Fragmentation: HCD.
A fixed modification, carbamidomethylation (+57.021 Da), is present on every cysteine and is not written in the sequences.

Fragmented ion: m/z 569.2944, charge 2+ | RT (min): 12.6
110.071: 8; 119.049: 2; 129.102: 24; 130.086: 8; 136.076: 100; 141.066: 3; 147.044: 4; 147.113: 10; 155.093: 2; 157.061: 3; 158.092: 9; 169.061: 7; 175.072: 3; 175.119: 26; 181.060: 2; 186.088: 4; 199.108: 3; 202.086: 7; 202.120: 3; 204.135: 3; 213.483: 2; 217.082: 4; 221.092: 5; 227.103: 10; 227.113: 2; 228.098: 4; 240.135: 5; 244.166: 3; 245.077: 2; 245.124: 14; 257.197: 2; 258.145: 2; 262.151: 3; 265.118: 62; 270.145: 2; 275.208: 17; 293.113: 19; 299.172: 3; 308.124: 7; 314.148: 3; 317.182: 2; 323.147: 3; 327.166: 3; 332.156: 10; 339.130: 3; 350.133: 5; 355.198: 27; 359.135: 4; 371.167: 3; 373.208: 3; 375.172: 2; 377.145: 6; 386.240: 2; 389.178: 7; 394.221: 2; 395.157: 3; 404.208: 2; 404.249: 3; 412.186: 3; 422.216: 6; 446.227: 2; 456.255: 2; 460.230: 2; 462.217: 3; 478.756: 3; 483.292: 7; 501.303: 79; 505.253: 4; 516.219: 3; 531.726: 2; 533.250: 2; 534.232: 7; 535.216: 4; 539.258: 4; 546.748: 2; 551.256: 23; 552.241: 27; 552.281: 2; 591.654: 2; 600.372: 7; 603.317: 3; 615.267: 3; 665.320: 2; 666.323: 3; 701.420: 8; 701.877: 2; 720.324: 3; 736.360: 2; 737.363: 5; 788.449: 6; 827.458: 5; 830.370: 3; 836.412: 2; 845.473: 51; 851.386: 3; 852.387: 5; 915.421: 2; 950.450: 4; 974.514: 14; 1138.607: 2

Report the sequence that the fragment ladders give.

Precursor m/z 569.2944 at 2+ works out to 1136.574 Da neutral mass.

Starting from water plus a proton (19.018), the y series reads from the C-terminus:
y1 147.113: +128.095 = K
y2 275.208: +128.095 = K
y3 404.249: +129.041 = E
y4 501.303: +97.054 = P
y5 600.372: +99.069 = V
y6 701.420: +101.048 = T
y7 788.449: +87.029 = S
y8 845.473: +57.024 = G
y9 974.514: +129.041 = E
The gap from the last y ion to the whole peptide (MH+) is 163.07, which corresponds to Y

b ions in order from the N-terminus, measured from a proton (1.007):
b2 293.113: +292.106 = maybe E + Y; order not shown
b3 350.133: +57.020 = G

So the match is YEGSTVPEKK, and its mass works out to 1136.571 Da.

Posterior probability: 99%
Fragment ions: 129.102 (y1-18), 130.086 (y1-17), 136.076 (imm Y), 147.113 (y1), 199.108 (internal PE-28), 227.103 (internal PE), 240.135 (internal EK-18), 257.197 (y2-18), 258.145 (internal EK), 265.118 (a2), 275.208 (y2), 293.113 (b2), 350.133 (b3), 355.198 (internal PEK), 386.240 (y3-18), 404.249 (y3), 478.756 (y9-18^2), 483.292 (y4-18), 501.303 (y4), 600.372 (y5), 701.420 (y6), 788.449 (y7), 827.458 (y8-18), 845.473 (y8), 974.514 (y9)